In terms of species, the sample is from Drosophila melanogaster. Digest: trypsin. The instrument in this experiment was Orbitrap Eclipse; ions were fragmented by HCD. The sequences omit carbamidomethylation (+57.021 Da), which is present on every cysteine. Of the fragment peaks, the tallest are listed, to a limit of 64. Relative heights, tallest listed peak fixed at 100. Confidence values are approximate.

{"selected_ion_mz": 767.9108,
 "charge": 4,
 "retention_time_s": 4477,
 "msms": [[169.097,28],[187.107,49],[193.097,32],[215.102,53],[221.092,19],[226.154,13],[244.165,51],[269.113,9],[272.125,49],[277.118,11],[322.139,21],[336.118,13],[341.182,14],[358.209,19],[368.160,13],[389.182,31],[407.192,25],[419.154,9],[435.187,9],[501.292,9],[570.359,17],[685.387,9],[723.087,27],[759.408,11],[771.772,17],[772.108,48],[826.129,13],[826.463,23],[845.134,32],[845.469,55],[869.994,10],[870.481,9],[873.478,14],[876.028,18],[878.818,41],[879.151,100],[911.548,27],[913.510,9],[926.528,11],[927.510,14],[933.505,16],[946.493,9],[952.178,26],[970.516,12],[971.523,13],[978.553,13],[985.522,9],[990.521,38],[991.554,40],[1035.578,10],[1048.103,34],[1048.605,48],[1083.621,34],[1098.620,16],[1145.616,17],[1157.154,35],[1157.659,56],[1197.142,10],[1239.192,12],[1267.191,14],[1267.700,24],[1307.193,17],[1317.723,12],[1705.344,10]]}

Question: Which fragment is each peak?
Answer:
ion	m/z
y2 +PK	244.165
y3 +N	358.209
y5 +VI	570.359
y6 +D	685.387
y9 +EGV	970.516
y10 +K	1098.620
y16++	876.028
y17++ +A	911.548
y18++ +C	991.554
y19++ +L	1048.103
y20++ +A	1083.621
y21++ +F	1157.154
y21+++	771.772
y22+++ +Y	826.129
y23++ +G	1267.191
y23+++	845.134
y24++ +T	1317.723
y24+++	878.818
y26+++ +GY	952.178
y27+++ +D	990.521
b2 +VD	215.102
b3 +G	272.125
b4 +Y	435.187
y2-H2O	226.154
y3-NH3	341.182
a2	187.107
a4	407.192
GY-CO internal	193.097
GY internal	221.092
GYT internal	322.139
DGY internal	336.118
GYF internal	368.160
y22+++ isotope	826.463
y23+++ isotope	845.469
y24+++ isotope	879.151
y9 isotope	971.523
y19++ isotope	1048.605
y21++ isotope	1157.659
y23++ isotope	1267.700

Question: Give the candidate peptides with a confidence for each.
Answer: VDGYTGYFALCAAIKRAIKEGVDVINPK
Est. probability: 99%

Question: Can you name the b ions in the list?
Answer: b2, b3 and b4.

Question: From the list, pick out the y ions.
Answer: y2, y3, y5, y6, y9, y10, y16, y17, y18, y19, y20, y21, y22, y23, y24, y26 and y27.

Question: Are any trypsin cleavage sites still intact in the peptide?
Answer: 3 (after K15, R16 and K19).